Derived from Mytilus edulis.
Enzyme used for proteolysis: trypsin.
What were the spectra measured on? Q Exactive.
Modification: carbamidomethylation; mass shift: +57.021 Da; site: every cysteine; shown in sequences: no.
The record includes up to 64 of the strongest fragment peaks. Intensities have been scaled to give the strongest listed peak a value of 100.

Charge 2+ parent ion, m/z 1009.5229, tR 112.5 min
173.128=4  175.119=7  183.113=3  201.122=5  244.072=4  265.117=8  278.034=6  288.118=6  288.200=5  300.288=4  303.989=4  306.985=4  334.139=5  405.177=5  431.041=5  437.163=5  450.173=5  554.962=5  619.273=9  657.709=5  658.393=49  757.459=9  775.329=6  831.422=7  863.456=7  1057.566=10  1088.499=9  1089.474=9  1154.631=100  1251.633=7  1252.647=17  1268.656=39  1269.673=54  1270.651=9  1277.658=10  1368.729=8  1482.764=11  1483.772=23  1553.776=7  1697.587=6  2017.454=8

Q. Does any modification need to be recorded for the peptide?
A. Nope.

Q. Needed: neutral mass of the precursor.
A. Result 2017.031 Da; calc: (m/z − 1.00728) × 2.

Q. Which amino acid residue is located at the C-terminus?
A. Arginine, R.

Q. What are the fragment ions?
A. a2 173.128, y1 175.119, b2-H2O 183.113, b2 201.122, YT internal 265.117, TAD internal 288.118, y2 288.200, y6 658.393, y7 757.459, y10 1057.566, y11 1154.631, y12-NH3 1251.633, y12 1268.656, y14 1482.764, y15 1553.776

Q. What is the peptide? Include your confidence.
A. ISYTADVNPGGWVPSSVLR (firm)